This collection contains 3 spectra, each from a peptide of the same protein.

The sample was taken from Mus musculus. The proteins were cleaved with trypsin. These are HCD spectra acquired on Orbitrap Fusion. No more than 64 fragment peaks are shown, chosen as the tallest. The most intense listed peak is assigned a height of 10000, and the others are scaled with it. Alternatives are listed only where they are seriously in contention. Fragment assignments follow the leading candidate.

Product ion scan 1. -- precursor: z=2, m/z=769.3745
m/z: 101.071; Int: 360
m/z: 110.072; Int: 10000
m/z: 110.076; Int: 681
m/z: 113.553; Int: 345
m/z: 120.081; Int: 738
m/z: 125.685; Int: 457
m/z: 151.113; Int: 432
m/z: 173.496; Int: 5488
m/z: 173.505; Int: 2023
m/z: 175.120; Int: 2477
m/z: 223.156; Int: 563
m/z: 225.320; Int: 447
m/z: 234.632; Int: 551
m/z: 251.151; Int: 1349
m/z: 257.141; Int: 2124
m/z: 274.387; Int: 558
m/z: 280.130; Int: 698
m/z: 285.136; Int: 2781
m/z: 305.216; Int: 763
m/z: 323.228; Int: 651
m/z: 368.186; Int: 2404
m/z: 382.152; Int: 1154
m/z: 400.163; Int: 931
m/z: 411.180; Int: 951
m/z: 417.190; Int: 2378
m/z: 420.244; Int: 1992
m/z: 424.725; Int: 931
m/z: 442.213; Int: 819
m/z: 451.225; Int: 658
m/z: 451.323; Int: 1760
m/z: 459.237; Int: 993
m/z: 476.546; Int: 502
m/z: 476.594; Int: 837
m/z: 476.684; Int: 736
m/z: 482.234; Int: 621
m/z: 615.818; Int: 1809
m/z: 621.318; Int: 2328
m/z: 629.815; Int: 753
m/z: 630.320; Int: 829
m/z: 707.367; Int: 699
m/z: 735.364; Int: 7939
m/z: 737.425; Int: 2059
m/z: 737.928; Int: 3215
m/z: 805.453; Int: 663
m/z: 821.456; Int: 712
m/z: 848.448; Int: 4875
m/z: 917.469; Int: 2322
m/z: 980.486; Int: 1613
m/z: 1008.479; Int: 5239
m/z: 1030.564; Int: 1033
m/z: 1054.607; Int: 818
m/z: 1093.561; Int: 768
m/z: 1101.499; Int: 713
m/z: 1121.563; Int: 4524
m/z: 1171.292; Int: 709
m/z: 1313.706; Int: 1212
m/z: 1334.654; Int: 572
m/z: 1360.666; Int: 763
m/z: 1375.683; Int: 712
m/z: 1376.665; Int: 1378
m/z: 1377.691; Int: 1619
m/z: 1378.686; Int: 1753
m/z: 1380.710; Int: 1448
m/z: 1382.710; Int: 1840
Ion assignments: 280.13: y2 +FN, 417.19: y3 +H, 420.24: b1 +[TMTpro]-D, 621.32: b3 +SN, 735.36: b4 +N, 848.45: b5 +L, 1008.48: b6 +C[Carbamidomethyl], 1121.56: b7 +L, 629.82: b8^2+ +H, 400.16: y3-NH3, 707.37: a4, 980.49: a6, 1093.56: a7, 223.16: internal-LH-CO, 251.15: internal-LH, 257.14: internal-HF-CO, 285.14: internal-HF, 411.18: internal-C[Carbamidomethyl]LH, 110.07: immonium H, 120.08: immonium F, 305.22: cleaved tag, 630.32: b8^2+ isotope
Top hit: [TMTpro]-DSNNLC[Carbamidomethyl]LHFN (prob. 0.99)

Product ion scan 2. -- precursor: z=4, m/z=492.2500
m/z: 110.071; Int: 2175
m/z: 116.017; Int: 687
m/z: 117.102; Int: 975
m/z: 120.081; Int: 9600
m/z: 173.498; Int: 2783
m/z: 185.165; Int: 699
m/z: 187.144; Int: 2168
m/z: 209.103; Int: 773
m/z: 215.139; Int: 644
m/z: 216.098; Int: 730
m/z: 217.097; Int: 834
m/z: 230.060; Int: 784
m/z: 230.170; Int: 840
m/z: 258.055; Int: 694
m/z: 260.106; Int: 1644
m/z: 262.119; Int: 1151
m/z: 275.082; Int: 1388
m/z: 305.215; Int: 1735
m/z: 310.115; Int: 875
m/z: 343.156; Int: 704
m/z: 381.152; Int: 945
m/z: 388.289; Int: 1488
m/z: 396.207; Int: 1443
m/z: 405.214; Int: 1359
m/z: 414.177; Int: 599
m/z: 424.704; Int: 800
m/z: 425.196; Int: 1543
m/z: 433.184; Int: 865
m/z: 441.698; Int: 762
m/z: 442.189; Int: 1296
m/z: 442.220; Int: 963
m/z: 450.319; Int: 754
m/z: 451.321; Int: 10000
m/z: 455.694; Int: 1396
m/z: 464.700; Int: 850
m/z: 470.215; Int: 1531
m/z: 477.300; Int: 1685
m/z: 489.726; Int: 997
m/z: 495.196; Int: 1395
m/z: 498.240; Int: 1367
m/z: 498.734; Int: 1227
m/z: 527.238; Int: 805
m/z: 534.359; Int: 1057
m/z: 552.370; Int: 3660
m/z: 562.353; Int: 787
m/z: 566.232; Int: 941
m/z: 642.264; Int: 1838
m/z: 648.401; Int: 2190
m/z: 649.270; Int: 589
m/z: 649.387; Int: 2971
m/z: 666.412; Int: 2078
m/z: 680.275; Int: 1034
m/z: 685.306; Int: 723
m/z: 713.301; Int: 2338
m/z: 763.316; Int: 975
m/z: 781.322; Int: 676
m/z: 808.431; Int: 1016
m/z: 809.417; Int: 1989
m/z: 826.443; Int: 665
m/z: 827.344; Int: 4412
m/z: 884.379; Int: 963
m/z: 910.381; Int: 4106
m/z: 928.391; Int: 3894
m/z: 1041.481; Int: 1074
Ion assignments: 451.32: y1 +K[TMTpro], 552.37: y2 +T, 666.41: y3 +N, 826.44: y4 +C[Carbamidomethyl], 262.12: b2 +FN, 470.22: b4 +AH, 527.24: b5 +G, 642.26: b6 +D, 713.30: b7 +A, 827.34: b8 +N, 414.18: b8^2+, 928.39: b9 +T, 464.70: b9^2+, 1041.48: b10 +I, 534.36: y2-H2O, 648.40: y3-H2O, 649.39: y3-NH3, 808.43: y4-H2O, 809.42: y4-NH3, 405.21: y4-NH3^2+, 910.38: b9-H2O, 455.69: b9-H2O^2+, 442.22: a4, 685.31: a7, 187.14: internal-TI-CO, 209.10: internal-AH, 215.14: internal-TI, 216.10: internal-NT, 260.11: internal-VC[Carbamidomethyl], 275.08: internal-C[Carbamidomethyl]N, 310.12: internal-HGD, 381.15: internal-AHGD, 110.07: immonium H, 120.08: immonium F, 305.22: cleaved tag
Top hit: FNAHGDANTIVC[Carbamidomethyl]NTK[TMTpro] (prob. 0.99)

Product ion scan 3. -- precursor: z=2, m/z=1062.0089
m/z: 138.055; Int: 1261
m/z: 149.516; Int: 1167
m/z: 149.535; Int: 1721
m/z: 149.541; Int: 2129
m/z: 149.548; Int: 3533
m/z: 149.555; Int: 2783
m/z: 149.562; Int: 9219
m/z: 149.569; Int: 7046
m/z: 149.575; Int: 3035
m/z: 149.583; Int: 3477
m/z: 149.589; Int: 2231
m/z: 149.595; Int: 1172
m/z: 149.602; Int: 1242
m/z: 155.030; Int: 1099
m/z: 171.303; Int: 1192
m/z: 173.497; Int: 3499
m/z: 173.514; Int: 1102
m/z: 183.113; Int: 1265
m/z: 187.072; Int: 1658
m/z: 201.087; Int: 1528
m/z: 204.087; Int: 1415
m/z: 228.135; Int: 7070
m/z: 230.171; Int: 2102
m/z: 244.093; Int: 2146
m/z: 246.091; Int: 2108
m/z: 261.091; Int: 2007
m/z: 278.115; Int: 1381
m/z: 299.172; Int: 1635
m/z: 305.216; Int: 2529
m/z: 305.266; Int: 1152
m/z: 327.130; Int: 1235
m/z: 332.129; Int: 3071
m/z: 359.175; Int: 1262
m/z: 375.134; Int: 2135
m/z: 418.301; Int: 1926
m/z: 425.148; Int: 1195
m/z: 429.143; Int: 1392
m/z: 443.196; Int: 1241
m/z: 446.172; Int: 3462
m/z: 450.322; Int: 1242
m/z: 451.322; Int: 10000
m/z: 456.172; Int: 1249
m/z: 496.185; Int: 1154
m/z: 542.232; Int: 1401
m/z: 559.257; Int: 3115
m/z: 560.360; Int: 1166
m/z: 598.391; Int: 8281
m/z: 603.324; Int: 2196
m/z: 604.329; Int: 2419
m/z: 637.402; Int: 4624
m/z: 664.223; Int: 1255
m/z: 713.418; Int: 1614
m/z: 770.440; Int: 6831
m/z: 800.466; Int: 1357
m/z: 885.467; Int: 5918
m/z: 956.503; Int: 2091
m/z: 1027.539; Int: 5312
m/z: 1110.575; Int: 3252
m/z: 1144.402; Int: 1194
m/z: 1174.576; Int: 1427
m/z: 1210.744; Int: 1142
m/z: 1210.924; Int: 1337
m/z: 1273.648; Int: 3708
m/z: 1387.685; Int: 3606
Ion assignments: 451.32: y1 +K[TMTpro], 598.39: y2 +F, 713.42: y3 +D, 770.44: y4 +G, 885.47: y5 +D, 956.50: y6 +A, 1027.54: y7 +A, 1174.58: y8 +M[Oxidation], 228.14: b2 +LN, 359.18: b3 +M, 559.26: b5 +EA, 1110.58: y8-CH4SO, 1273.65: y9-CH4SO, 1387.69: y10-CH4SO, 542.23: b5-NH3, 244.09: internal-ADG, 299.17: internal-AIN, 332.13: internal-MEA, 375.13: internal-NME, 425.15: internal-NYM[Oxidation], 446.17: internal-NMEA, 496.19: internal-NYM[Oxidation]A, 305.22: cleaved tag
Top hit: LNMEAINYM[Oxidation]AADGDFK[TMTpro] (prob. 0.99)

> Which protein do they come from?
Galectin-1 (Lgals1, P16045).

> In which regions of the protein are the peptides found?
DSNNLCLHFN (38-47), FNAHGDANTIVCNTK (50-64), LNMEAINYMAADGDFK (113-128).

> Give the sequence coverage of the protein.
41 of its 135 residues (30%).